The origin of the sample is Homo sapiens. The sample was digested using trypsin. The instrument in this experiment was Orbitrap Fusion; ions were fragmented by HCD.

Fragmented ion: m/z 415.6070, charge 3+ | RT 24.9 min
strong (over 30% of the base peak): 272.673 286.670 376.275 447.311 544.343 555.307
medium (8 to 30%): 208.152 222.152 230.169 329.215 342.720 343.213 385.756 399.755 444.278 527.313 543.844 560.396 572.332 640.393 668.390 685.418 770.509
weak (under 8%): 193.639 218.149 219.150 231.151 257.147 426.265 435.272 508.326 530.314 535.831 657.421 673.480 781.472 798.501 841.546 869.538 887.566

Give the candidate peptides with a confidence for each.
(tmt)-RGEIIAK(tmt)
Conf.: 99%

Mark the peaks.
376.275 y1+, 447.311 y2+, 560.396 y3+, 673.480 y4+, 193.639 b1++, 222.152 b2++, 572.332 b3+, 286.670 b3++, 685.418 b4+, 343.213 b4++, 798.501 b5+, 399.755 b5++, 869.538 b6+, 435.272 b6++, 426.265 b2-NH3+, 555.307 b3-NH3+, 668.390 b4-NH3+, 781.472 b5-NH3+, 544.343 a3+, 657.421 a4+, 770.509 a5+, 841.546 a6+, 230.169 whole tag

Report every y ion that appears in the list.
y1, y2, y3 and y4.

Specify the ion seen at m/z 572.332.
For m/z 572.332, the assignment is b3+: the first 3 residues (RGE), charge 1+.

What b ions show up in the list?
b1, b2, b3, b4, b5 and b6.

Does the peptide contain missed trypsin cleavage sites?
1 missed, following R1.